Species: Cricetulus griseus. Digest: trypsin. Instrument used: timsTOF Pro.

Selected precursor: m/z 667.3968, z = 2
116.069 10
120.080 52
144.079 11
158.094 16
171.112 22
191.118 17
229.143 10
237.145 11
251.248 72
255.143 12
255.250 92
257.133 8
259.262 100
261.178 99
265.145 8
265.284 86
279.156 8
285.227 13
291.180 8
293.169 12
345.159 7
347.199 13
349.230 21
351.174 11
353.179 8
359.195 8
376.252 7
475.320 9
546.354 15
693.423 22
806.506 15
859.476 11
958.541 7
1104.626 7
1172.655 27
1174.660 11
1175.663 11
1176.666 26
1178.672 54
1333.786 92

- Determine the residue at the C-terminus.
  Arginine, symbol R.

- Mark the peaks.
  120.080 -> immonium F, 158.094 -> y1-NH3, 255.143 -> y2-NH3, 376.252 -> b1, 475.320 -> b2, 546.354 -> b3, 693.423 -> b4, 806.506 -> b5, 859.476 -> y7, 958.541 -> y8, 1333.786 -> parent

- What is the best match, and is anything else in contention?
  (+304.21)-AVAFLQQPR
ID confidence: 0.99
Not ruled out: none

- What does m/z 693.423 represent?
  The signal at m/z 693.423 is annotated b4: the first 4 residues (AVAF), charge 1+.

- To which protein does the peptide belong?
  Trifunctional purine biosynthetic protein adenosine-3 (Gart, G3GT56), residues 425 to 433; it is shared, with other genes numbering 1.

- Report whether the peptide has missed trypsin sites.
  Zero missed sites.